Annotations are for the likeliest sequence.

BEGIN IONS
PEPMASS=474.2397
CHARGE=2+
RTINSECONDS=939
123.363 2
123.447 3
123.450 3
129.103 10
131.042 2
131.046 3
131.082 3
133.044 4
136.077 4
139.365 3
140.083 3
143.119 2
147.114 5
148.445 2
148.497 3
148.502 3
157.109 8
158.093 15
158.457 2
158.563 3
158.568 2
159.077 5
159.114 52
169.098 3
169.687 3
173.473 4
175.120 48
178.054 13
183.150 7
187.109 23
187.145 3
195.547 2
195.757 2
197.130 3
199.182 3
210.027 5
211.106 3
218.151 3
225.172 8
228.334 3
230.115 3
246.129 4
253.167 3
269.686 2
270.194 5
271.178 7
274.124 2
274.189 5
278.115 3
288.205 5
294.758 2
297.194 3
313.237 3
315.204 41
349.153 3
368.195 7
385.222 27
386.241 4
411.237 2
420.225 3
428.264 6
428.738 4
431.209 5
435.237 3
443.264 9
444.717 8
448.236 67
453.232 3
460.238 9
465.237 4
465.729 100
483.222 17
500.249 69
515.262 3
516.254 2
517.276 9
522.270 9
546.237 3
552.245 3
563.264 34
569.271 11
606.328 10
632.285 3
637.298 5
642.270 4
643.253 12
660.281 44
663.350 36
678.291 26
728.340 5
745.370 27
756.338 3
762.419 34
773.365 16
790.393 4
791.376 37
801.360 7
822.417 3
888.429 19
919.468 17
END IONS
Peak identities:
175.120,y1 +R
288.205,y2 +L
448.236,y3 +C(cam)
563.264,y4 +D
678.291,y5 +D
791.376,y6 +L
270.194,b2 +RL
385.222,b3 +D
500.249,b4 +D
660.281,b5 +C(cam)
773.365,b6 +L
157.109,y1-H2O
158.093,y1-NH3
271.178,y2-NH3
431.209,y3-NH3
546.237,y4-NH3
253.167,b2-NH3
368.195,b3-NH3
483.222,b4-NH3
642.270,b5-H2O
643.253,b5-NH3
756.338,b6-NH3
632.285,a5
745.370,a6
465.237,parent-H2O++
465.729,parent-NH3++
246.129,internal C(cam)L-CO
274.124,internal C(cam)L
133.044,imm C(cam)
Candidate sequences:
- RLDDC(cam)LR (99%)
Molecular formula: C37H66N14O13S
Calculated monoisotopic mass: 946.4654 Da
Intensity explained: 55%
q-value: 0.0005
From protein: Histidinol-phosphate aminotransferase (hisC, A0A2C9CC12)
Taxon: Kuenenia stuttgartiensis
Neutral mass: 946.465 Da
Order taken from the database: none
Likely interfering peptide: GTLTQPGKDSPYR, charge 3, m/z 473.91; its peaks: b2 159.077, y3 435.237, y4 522.270, y5 637.298, y7 822.417, y8 919.468

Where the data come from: In terms of species, the sample is from Candidatus Kuenenia stuttgartensis. Experimental condition: run type: fraction series; strain: CSTR1; material: cell extract; extract: size exclusion fraction F17 (0.5 mL); fraction: F17. The digestion used trypsin. Measured on Orbitrap Fusion (HCD).